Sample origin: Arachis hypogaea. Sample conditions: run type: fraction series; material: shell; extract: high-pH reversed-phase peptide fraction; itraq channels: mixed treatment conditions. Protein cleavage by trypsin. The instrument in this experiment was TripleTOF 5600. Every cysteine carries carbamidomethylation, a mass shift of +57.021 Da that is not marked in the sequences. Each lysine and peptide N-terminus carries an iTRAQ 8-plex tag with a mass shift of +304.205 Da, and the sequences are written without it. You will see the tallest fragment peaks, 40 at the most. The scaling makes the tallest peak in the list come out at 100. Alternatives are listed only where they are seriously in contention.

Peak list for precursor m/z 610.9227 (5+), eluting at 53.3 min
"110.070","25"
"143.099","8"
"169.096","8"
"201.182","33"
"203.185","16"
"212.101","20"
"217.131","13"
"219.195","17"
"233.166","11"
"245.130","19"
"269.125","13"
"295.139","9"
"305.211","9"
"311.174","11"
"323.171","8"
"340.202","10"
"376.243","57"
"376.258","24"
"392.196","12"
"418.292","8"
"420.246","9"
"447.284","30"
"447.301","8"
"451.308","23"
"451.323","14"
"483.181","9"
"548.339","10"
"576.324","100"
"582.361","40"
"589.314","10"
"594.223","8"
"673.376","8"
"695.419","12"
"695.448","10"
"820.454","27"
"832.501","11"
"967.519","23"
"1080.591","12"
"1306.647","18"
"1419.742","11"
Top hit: AAEPFFLLAGPNVIESEEHIMK, 99%
Modifications: only the fixed ones | Explained intensity: 69% | Protein match: 3-deoxy-8-phosphooctulonate synthase (Ahy_A04g017877, A0A445DCB5) | Residues: 13-34 | Residues whose order the peaks leave open: L8-V13, S16-E18
Ions assigned: 576.324 = b3 | 376.243 = b1 | 582.361 = y2 | 447.284 = b2 | 820.454 = b5 | 110.070 = imm(H) | 967.519 = b6 | 212.101 = internal PN | 245.130 = internal PF | 1306.647 = y8 | 451.323 = y1 | 269.125 = internal GPN | 217.131 = internal PF-CO | 1080.591 = b7 | 392.196 = internal PFF | 832.501 = y4 | 1419.742 = y9 | 548.339 = a3 | 695.448 = y3 | 589.314 = y7(2+) | 305.211 = whole tag | 483.181 = internal SEEH | 673.376 = b4